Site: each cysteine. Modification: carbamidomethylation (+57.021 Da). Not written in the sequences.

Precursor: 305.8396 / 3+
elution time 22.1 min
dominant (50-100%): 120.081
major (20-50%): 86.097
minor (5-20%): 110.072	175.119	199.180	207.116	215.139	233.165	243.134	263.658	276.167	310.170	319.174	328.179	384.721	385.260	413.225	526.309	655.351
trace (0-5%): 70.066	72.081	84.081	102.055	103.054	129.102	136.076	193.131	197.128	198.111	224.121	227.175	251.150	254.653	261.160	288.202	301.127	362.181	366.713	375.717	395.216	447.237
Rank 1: FLEIHTR
Conf.: confident
Modifications: none
Molecular formula: C42H66N12O11
Mass error: -0.5 ppm
Share of listed intensity explained: 84%
Bonds covered: 6 of 6
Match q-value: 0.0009
Source protein: Apolipophorin (PSYICH_LOCUS3168, A0A9P0CET2)
Residues: 659-665
Species: Psylliodes chrysocephalus
Termini: one end was not made by the enzyme
Residues whose order the peaks leave open: none
Peak assignments: 175.12 -> y1 | 276.17 -> y2 | 413.23 -> y3 | 207.12 -> y3++ | 526.31 -> y4 | 263.66 -> y4++ | 655.35 -> y5 | 328.18 -> y5++ | 384.72 -> y6++ | 261.16 -> b2 | 395.22 -> y3-H2O | 198.11 -> y3-H2O++ | 254.65 -> y4-H2O++ | 319.17 -> y5-H2O++ | 375.72 -> y6-H2O++ | 233.17 -> a2 | 215.14 -> int. LE-CO | 243.13 -> int. LE | 251.15 -> int. IH | 86.10 -> Imm-L/I | 102.06 -> Imm-E | 110.07 -> Imm-H | 120.08 -> Imm-F

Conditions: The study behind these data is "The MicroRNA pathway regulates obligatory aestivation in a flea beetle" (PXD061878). Material from Psylliodes chrysocephalus was analysed. Sample details: material: whole body, adult females (pool of 4). The protein sample was treated with trypsin for digestion. Acquired on Q Exactive with HCD.